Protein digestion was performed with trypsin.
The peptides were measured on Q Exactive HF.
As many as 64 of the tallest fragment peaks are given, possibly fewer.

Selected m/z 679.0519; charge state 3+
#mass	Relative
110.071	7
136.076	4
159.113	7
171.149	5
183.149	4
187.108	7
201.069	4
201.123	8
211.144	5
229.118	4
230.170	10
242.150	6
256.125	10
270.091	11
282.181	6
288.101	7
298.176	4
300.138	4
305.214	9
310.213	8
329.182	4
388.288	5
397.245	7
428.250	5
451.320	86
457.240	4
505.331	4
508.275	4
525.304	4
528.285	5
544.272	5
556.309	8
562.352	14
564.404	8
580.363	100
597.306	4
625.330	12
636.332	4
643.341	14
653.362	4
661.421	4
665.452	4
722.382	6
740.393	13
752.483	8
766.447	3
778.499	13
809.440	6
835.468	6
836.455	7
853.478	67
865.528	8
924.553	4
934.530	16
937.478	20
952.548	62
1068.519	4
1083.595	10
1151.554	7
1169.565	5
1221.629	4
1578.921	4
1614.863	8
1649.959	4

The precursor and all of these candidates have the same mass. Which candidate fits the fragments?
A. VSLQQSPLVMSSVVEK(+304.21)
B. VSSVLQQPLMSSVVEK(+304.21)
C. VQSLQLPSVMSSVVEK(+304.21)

Candidate A, VSLQQSPLVMSSVVEK(+304.21). The number of matched b and y ions is 12 for A, 7 for B and 10 for C.

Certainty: very high
Interpreted peaks:
m/z 159.113: a2
m/z 183.149: int(PL-CO)
m/z 187.108: b2
m/z 201.123: int(SL)
m/z 211.144: int(PL)
m/z 229.118: int(VE)
m/z 242.150: int(LQ)
m/z 282.181: b3-H2O
m/z 298.176: int(SPL)
m/z 305.214: cleaved tag
m/z 310.213: int(PLV)
m/z 329.182: int(SLQ)
m/z 397.245: int(SPLV)
m/z 428.250: b4
m/z 451.320: y1
m/z 457.240: int(SLQQ)
m/z 528.285: int(PLVMS)
m/z 556.309: b5
m/z 562.352: y2-H2O
m/z 580.363: y2
m/z 625.330: b6-H2O
m/z 643.341: b6
m/z 661.421: y3-H2O
m/z 722.382: b7-H2O
m/z 740.393: b7
m/z 778.499: y4
m/z 835.468: b8-H2O
m/z 836.455: b8-NH3
m/z 853.478: b8
m/z 865.528: y5
m/z 924.553: a9
m/z 934.530: b9-H2O
m/z 952.548: b9
m/z 1083.595: b10